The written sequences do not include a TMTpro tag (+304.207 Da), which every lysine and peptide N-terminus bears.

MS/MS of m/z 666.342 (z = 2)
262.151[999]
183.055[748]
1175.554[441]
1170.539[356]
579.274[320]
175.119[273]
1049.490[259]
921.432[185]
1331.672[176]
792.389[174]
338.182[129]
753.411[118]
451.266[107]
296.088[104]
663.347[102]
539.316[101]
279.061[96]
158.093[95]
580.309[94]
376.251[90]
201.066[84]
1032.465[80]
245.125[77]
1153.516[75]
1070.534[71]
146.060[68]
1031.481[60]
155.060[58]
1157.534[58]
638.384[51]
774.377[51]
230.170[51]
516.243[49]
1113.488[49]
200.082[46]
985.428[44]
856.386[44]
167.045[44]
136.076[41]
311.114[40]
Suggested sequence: AYVDTTDSR
Certainty: almost certain
Could also be: n/a
PTMs: only the fixed ones; Formula: C50[13C]7H91N13[15N]2O21; Theoretical neutral mass: 1330.6689 Da; Explained intensity: 40%; Cleavages seen: 6 of 8; Precursor neutral mass: 1330.669 Da; Order not shown by the fragments: T5-D7
Identified fragments:
  136.076 Imm-Y
  158.093 y1-17
  175.119 y1
  245.125 y2-17
  262.151 y2
  376.251 b1
  539.316 b2
  579.274 y5
  638.384 b3
  753.411 b4
  1070.534 b7
  1331.672 precursor

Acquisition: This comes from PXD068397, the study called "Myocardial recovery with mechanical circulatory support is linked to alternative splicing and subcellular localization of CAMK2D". The sample was prepared from Homo sapiens. The digesting enzyme was trypsin. The measurements were made on Q Exactive HF-X. Where isotope peaks gave a fragment's charge, it was converted to its singly charged m/z.